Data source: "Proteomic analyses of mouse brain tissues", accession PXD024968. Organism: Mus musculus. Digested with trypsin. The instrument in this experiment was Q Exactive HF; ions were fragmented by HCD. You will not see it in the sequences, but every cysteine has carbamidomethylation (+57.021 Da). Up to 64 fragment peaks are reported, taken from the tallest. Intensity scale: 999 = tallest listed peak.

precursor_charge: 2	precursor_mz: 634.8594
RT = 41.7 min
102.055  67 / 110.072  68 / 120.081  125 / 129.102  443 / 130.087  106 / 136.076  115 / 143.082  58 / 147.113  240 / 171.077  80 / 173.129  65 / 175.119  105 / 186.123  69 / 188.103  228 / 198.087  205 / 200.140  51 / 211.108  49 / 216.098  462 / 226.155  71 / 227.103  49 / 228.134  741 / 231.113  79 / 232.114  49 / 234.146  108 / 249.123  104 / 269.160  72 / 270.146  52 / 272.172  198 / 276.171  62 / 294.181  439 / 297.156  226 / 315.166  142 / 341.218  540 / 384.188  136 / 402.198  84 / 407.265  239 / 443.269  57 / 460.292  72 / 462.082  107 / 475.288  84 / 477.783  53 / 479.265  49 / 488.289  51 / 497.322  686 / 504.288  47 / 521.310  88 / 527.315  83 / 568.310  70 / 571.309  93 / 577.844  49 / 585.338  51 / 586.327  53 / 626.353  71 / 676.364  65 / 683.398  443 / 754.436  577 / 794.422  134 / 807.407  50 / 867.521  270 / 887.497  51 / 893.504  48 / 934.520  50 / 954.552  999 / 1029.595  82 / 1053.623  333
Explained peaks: y1 +R (175.119), y2 +P (272.172), y4 +PK (497.322), y5 +W (683.398), y6 +A (754.436), y7 +L (867.521), y8 +S (954.552), y8²⁺ (477.783), y9 +V (1053.623), y9²⁺ (527.315), y10²⁺ +T (577.844), b2 +NT (216.098), b3 +V (315.166), b4 +S (402.198), b6 +LA (586.327), b2-H2O (198.087), b3-H2O (297.156), b4-H2O (384.188), b6-H2O (568.310), a2 (188.103), prec-NH3²⁺ (626.353), int. PK (226.155)
Proposed sequence: NTVSLAWPKPR 0.99
Mods: none | Elemental formula: C58H93N17O15 | Precursor mass error: +0.4 ppm | Matched intensity: 51% | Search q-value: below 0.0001 | Organism: Mus musculus | Order not fixed by the main ion series: P8-K9